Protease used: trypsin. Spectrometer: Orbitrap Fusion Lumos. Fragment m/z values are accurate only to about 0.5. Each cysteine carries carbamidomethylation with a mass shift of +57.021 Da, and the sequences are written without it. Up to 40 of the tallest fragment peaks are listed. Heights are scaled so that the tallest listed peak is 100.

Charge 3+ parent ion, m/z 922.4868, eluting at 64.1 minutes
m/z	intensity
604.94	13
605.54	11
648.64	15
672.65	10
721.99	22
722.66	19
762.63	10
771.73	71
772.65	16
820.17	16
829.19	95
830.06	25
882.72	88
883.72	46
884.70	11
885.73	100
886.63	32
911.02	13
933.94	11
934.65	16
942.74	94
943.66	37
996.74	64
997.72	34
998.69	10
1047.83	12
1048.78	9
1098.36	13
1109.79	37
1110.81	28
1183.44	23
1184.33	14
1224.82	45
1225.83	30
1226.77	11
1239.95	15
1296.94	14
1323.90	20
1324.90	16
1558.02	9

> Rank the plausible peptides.
GMRPNKEEHESFVDINPLTGIILR (99%)

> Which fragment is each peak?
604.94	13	b10^2
605.54	11	unassigned
648.64	15	b11^2
672.65	10	y6
721.99	22	b12^2
722.66	19	unassigned
762.63	10	b13-18^2
771.73	71	b13^2
772.65	16	unassigned
820.17	16	b14-18^2
829.19	95	b14^2
830.06	25	unassigned
882.72	88	y8
883.72	46	y8 isotope
884.70	11	unassigned
885.73	100	b15^2
886.63	32	unassigned
911.02	13	unassigned
933.94	11	unassigned
934.65	16	unassigned
942.74	94	b16^2
943.66	37	unassigned
996.74	64	y9
997.72	34	y9 isotope
998.69	10	unassigned
1047.83	12	b18^2
1048.78	9	unassigned
1098.36	13	b19^2
1109.79	37	y10
1110.81	28	y10 isotope
1183.44	23	b21^2
1184.33	14	unassigned
1224.82	45	y11
1225.83	30	y11 isotope
1226.77	11	unassigned
1239.95	15	b22^2
1296.94	14	unassigned
1323.90	20	y12
1324.90	16	y12 isotope
1558.02	9	y14

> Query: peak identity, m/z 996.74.
The signal at m/z 996.74 is annotated y9: the last 9 residues (NPLTGIILR), charge 1+.